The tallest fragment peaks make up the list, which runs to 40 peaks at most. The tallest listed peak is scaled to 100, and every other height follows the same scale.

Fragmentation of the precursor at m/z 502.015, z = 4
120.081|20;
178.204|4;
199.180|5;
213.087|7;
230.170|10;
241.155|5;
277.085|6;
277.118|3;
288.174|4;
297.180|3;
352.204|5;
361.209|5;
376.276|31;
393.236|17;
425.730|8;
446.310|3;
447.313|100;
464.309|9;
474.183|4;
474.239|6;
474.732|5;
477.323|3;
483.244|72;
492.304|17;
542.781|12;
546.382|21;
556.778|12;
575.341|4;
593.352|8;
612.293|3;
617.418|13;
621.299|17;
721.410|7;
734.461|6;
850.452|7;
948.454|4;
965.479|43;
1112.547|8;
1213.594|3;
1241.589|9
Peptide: RVHVTQEDFEM[Oxidation]AVAK[TMT6plex], probability 99%
Modifications: oxidation on M11 and a TMT 6/10/11-plex tag on K15 | Formula: C84[13C]4H142N23[15N]O27S | Calculated mass: 2004.0302 Da | Explained intensity: 91% | Backbone bonds with an ion: 12 of 14 | Neutral mass: 2004.031 Da
Assignments:
y2: 447.313
b8(2+): 483.244
b8: 965.479
y1: 376.276
y3: 546.382
b2-NH3(2+): 120.081
b4: 492.304
b3: 393.236
b10(2+): 621.299
y4: 617.418
b9(2+): 556.778
cleaved tag: 230.170
b10: 1241.589
a4: 464.309
b7(2+): 425.730
b9: 1112.547
b5: 593.352
b6: 721.410
b7: 850.452
b8-H2O(2+): 474.239
int. EM[Oxidation]: 277.085
b6-H2O(2+): 352.204
b6(2+): 361.209
b8-NH3(2+): 474.732
int. TQED: 474.183
b5-H2O: 575.341
b8-NH3: 948.454
b5-H2O(2+): 288.174
a10: 1213.594
b10-H2O(2+): 612.293
b5(2+): 297.180
int. FE: 277.118

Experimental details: Biological source: Mus musculus. Conditions of this sample: run type: fraction series; material: liver; genotype: Hlcs floxed; time: 24 h fasted; tmt mix: eGFP-injected control and iCre-injected Hlcs liver knockout; fraction: 21. The digesting enzyme was trypsin. Instrument: Orbitrap Fusion Lumos (fragmentation by HCD).